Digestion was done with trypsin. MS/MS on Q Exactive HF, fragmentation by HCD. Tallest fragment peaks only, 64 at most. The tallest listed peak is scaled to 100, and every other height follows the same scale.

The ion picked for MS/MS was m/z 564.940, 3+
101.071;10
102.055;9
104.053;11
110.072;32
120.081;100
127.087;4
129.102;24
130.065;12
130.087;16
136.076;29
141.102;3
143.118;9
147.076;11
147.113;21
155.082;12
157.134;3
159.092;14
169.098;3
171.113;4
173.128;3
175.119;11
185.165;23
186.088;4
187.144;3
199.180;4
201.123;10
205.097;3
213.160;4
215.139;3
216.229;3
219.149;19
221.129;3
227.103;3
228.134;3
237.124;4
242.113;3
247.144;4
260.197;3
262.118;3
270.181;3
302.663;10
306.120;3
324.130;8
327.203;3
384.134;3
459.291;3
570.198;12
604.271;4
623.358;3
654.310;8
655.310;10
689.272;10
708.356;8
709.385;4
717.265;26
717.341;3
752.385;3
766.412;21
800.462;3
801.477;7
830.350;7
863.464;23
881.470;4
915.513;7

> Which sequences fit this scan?
1) GEHMDFIPGSYAQIK [high, 99%]

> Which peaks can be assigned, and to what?
101.07 → immonium Q
102.06 → immonium E
104.05 → immonium M
110.07 → immonium H
120.08 → immonium F
127.09 → int. PG-CO
129.10 → y1-H2O
130.09 → y1-NH3
136.08 → immonium Y
147.11 → y1
155.08 → int. PG
242.11 → int. PGS
260.20 → y2
306.12 → b3-H2O
324.13 → b3
384.13 → int. HMD
459.29 → y4
570.20 → b5
604.27 → int. PGSYAQ
689.27 → a6
709.39 → y6
717.27 → b6
766.41 → y7
830.35 → b7
863.46 → y8

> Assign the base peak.
m/z 120.081 = immonium F; the immonium ion of phenylalanine.

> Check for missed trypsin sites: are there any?
None were missed.